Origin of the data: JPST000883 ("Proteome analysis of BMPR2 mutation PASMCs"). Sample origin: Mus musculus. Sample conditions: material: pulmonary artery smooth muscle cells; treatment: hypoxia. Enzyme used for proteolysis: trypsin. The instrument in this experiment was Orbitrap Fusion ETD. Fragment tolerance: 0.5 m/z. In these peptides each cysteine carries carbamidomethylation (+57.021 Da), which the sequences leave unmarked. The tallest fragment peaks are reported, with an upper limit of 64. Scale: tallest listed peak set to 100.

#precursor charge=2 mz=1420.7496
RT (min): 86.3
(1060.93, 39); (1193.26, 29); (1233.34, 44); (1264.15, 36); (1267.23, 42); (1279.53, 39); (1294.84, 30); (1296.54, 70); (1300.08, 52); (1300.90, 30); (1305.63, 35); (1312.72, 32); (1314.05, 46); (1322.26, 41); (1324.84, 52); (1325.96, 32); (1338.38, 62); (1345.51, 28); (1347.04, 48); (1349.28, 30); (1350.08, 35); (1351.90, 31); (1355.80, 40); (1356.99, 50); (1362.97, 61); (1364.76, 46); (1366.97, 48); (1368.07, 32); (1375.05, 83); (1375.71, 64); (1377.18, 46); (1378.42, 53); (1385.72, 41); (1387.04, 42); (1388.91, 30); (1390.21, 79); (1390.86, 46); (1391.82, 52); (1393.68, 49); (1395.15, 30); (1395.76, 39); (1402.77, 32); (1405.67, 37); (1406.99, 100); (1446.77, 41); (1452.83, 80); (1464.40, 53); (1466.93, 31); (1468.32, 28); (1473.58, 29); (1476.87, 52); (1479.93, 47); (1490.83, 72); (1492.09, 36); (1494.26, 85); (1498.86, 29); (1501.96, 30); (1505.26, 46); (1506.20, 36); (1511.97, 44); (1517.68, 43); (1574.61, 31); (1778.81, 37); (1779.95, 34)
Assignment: VLEDALAAIGREDVVQVLSSPAESSSVV (low)
Precursor neutral mass: 2839.485 Da
Peak labels:
- 1388.91: y14
- 1452.83: b14
- 1778.81: b17
- 1779.95: b17 iso1